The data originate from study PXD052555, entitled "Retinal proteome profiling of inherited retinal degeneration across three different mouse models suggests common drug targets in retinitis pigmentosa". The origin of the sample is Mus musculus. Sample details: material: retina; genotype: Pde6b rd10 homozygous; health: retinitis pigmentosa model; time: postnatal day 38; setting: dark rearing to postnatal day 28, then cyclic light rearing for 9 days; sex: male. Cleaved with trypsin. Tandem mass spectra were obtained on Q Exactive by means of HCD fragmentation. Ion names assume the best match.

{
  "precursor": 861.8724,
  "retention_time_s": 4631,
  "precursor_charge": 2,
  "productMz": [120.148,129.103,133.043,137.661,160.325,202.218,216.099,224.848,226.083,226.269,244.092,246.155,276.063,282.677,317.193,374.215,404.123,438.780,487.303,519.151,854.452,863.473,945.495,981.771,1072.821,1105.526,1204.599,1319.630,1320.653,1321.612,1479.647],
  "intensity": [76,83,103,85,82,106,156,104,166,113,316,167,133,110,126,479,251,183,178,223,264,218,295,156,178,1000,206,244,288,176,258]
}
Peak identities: 133.043 (immonium C(cam)), 216.099 (a2), 226.083 (b2-H2O), 244.092 (b2), 246.155 (y2), 276.063 (internal C(cam)D), 317.193 (y3), 374.215 (y4), 404.123 (b3), 487.303 (y5), 519.151 (b4), 945.495 (y9), 1105.526 (y10), 1204.599 (y11), 1319.630 (y12), 1479.647 (y13)
Call: NEC(cam)DVC(cam)TDELLGAAR
Posterior probability: 0.99
Elemental formula: C67H111N21O28S2; Calculated mass: 1721.7349 Da; Mass error: -2.7 ppm; Explained intensity: 66%; Bonds covered: 9 of 14; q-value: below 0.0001; From protein: L-dopachrome tautomerase (Dct, P29812); Stretches of unproven order: N1-E2, T7-L10, A14-R15